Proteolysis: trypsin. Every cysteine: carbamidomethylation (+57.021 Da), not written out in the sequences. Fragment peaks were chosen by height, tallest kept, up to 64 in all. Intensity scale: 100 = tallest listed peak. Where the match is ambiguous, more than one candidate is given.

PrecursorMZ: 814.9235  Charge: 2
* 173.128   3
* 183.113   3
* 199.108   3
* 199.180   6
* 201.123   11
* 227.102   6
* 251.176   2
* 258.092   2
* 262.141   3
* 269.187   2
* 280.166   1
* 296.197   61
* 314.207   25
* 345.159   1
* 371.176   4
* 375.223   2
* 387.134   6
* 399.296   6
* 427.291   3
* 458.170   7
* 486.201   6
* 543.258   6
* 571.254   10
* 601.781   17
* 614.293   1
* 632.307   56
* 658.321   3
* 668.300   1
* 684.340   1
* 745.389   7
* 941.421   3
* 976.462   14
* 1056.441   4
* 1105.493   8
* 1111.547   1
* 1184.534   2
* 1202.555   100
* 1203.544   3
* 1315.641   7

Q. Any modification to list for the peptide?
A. No, nothing to report.

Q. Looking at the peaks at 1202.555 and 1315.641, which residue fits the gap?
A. Observed difference: 113.086. Matching residue: leucine or isoleucine (L/I). Residue mass: 113.084.

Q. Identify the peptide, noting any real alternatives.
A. ISIIPECALPCIDK (very high, 99%)

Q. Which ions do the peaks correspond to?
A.
y10	1202.555
b3-H2O	296.197
y5	632.307
b3	314.207
y10(2+)	601.781
y8	976.462
b2	201.123
internal PECAL	571.254
y9	1105.493
internal PECA	458.170
y6	745.389
y11	1315.641
a4	399.296
internal PEC	387.134
internal PE	227.102
internal PCID	486.201
internal LPC	371.176
internal PE-CO	199.108
y11(2+)	658.321
y2	262.141
b4	427.291
a2	173.128
b2-H2O	183.113
internal PC	258.092
y3	375.223
y10-H2O	1184.534
y5-H2O	614.293
internal CAL	345.159

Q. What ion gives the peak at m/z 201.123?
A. Assignment for m/z 201.123: b2, i.e. the first 2 residues (IS), charge 1+.

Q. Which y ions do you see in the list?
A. y2, y3, y5, y6, y8, y9, y10 and y11.